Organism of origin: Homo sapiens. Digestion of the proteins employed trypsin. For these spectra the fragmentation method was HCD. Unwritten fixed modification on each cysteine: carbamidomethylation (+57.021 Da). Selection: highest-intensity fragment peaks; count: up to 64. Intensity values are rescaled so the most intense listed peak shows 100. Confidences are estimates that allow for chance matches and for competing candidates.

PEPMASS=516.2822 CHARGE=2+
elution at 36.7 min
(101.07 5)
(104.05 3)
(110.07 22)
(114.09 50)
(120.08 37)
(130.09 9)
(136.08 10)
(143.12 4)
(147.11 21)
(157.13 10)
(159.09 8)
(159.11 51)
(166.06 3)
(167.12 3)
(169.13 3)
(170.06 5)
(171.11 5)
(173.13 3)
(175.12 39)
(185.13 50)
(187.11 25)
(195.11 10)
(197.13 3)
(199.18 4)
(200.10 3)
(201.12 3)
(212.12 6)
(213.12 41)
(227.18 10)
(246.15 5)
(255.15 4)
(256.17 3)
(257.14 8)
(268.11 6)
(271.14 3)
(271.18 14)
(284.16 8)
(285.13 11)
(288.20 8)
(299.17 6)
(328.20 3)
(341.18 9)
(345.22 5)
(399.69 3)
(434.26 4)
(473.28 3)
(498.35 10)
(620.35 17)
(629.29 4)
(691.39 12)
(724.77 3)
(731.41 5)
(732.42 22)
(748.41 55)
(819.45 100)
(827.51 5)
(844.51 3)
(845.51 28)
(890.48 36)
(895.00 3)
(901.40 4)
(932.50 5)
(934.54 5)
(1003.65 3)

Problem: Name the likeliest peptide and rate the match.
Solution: [Acetyl]-VAAGAFQGLR [confident]

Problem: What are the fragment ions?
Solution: 175.12 [y1 +R], 288.20 [y2 +L], 345.22 [y3 +G], 473.28 [y4 +Q], 620.35 [y5 +F], 691.39 [y6 +A], 748.41 [y7 +G], 819.45 [y8 +A], 890.48 [y9 +A], 213.12 [b2 +[Acetyl]-VA], 284.16 [b3 +A], 341.18 [b4 +G], 271.18 [y2-NH3], 328.20 [y3-NH3], 195.11 [b2-H2O], 114.09 [a1], 185.13 [a2], 256.17 [a3], 143.12 [internal-GL-CO], 171.11 [internal-GL], 200.10 [internal-AAG], 271.14 [internal-AAGA], 299.17 [internal-QGL], 101.07 [imm Q], 120.08 [imm F]

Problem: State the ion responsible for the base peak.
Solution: For m/z 819.45, the assignment is y8: the last 8 residues (AGAFQGLR), charge 1+.

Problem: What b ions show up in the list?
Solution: b2, b3 and b4.

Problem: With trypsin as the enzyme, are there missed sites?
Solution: No missed sites.

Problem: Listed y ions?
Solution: y1, y2, y3, y4, y5, y6, y7, y8 and y9.